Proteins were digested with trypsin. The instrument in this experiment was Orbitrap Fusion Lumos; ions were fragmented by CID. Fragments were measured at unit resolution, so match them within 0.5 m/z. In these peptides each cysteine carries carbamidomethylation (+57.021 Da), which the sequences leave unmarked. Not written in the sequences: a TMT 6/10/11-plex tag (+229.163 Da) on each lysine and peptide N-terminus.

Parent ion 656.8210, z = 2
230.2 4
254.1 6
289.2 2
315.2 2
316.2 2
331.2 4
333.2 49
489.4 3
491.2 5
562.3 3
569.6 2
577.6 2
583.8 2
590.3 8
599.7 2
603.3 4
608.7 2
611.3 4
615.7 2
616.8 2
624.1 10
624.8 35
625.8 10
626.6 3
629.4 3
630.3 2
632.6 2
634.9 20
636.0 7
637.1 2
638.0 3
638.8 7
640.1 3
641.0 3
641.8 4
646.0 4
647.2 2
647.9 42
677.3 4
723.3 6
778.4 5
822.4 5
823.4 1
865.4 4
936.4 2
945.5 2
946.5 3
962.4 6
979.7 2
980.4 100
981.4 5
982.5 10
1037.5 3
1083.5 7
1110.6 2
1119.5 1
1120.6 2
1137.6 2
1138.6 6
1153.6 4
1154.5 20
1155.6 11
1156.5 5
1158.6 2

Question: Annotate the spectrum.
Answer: 331.2 (b1) | 333.2 (y3) | 491.2 (b2) | 562.3 (a3) | 590.3 (b3) | 647.9 (precursor-H2O^2) | 677.3 (b4) | 723.3 (y7) | 778.4 (b5) | 822.4 (y8) | 823.4 (y8 iso1) | 865.4 (b6) | 962.4 (b7-H2O) | 980.4 (b7) | 981.4 (b7 iso1) | 982.5 (y9) | 1037.5 (b8) | 1138.6 (b9)

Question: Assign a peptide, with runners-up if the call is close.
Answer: TCVSTSDGTR
Certainty: high
Also possible: none

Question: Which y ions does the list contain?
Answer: y3, y7, y8 and y9.